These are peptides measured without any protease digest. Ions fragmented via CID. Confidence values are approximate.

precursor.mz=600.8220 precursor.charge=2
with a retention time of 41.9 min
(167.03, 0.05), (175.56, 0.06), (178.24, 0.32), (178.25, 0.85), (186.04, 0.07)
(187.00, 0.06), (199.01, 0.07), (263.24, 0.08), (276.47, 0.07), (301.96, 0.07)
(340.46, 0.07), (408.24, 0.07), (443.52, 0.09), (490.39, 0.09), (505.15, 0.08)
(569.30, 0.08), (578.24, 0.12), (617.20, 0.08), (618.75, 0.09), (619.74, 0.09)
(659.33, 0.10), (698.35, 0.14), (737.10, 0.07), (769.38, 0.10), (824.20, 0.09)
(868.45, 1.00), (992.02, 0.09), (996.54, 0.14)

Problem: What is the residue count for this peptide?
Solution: Residue count: 10.

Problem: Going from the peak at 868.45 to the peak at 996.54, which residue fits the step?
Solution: The difference is 128.09, which corresponds to lysine (K), residue mass 128.09.

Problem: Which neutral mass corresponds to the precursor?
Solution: Taking the proton mass 1.00728 off the m/z and then multiplying by 2 gives 1199.629 Da.

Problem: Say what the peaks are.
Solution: 569.30 b5; 698.35 b6 +E; 769.38 b7 +A; 868.45 b8 +V; 996.54 b9 +K

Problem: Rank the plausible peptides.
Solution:
#1 RVSPEEAVKW (secure)

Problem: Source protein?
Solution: Regulator of G-protein signaling 18 (RGS18, Q9NS28), residues 74 to 83.

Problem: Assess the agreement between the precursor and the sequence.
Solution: The calculated m/z is 600.8222, so the error is -0.4 ppm.

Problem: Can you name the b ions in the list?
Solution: b5, b6, b7, b8 and b9.

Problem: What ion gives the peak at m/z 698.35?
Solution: You are looking at b6 at m/z 698.35, which corresponds to the first 6 residues (RVSPEE), charge 1+.